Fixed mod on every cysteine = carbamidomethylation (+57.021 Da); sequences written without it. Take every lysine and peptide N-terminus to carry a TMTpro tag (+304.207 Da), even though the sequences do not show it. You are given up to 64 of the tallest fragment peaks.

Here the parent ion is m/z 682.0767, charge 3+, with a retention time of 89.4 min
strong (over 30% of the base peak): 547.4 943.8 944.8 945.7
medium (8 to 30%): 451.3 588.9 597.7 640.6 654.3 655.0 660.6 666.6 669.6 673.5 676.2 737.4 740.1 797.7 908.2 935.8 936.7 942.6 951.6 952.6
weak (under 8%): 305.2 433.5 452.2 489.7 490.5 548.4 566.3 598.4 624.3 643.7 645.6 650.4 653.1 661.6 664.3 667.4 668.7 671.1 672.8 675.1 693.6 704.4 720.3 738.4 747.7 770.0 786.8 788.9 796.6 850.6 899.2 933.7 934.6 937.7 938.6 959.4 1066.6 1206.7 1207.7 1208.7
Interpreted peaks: y1 +K at 451.3, y2 +D at 566.3, y5 +LGN at 850.6, y6 +T at 951.6, y7 +D at 1066.6, b4²⁺ at 547.4, b5²⁺ +T at 597.7, b8²⁺ +LGN at 740.1, b9²⁺ +D at 797.7, y4-NH3 at 720.3, b5-H2O²⁺ at 588.9, y9²⁺ or b6²⁺ at 654.3, y4 or b1 at 737.4, prec-H2O³⁺ at 676.2, y1 M+1 at 452.2, y6 M+1 at 952.6
Candidate: KQLDTLGNDK [confident, 99%]
Mods: only the fixed ones
Chemical formula: C71[13C]21H157N17[15N]6O27
Error: -3.1 ppm
Share of listed intensity explained: 34%
Bond coverage: 5 of 9
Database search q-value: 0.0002
Precursor neutral mass: 2043.208 Da
Stretches of unproven order: K1-L3, L6-N8

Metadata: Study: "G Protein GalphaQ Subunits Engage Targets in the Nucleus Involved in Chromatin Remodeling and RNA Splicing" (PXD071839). This sample is of Homo sapiens origin. The sample: strain: HEK293A; material: cells; extract: streptavidin pulldown of biotinylated proteins; multiplexed conditions: Galphaq(Q209L)-TurboID, Galphaq(wild type)-TurboID, TurboID-CaaX control. The proteins had been digested by trypsin. Run on Orbitrap Fusion, fragmented with CID. MS2 resolution: low (0.5 m/z tolerance).